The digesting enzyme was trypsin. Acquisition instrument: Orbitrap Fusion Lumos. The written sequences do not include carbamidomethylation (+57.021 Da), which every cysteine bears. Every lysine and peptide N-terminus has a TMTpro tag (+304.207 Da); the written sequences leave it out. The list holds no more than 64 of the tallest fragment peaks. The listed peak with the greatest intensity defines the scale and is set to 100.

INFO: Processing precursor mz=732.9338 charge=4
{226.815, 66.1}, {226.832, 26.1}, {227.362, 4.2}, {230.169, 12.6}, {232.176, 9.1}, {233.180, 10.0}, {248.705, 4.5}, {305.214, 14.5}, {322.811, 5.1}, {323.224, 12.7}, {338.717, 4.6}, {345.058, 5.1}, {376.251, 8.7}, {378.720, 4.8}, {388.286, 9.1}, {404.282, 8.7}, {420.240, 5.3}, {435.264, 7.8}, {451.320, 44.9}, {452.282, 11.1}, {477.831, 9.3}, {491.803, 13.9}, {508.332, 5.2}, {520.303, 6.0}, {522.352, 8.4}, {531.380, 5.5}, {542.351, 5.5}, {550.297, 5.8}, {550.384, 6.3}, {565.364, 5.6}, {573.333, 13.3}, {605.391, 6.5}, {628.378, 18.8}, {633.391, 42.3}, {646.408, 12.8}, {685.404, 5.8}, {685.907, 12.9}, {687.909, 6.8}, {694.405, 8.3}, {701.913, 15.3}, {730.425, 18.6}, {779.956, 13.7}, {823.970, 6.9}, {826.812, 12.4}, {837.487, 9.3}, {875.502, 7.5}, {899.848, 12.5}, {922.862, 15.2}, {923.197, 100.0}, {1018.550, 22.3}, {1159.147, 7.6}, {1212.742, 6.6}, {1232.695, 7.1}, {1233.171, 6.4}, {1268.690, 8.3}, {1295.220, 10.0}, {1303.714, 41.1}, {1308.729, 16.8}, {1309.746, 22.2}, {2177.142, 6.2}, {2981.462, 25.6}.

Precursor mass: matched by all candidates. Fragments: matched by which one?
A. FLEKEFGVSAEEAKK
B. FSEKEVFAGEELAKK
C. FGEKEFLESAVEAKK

A fits best. Series b and y, matched ions: 14 for A, 4 for B and 6 for C.

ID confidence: 0.99
What each peak is: 451.320: y1, 633.391: y6-H2O^2+, 628.378: b5^2+, 730.425: b7^2+, 701.913: b6^2+, 305.214: cleaved tag, 779.956: b8^2+, 685.907: y7^2+, 826.812: b14^3+, 452.282: b1, 837.487: y10^2+, 477.831: y3^2+, 694.405: b3, 1212.742: y5, 565.364: b2, 542.351: y4^2+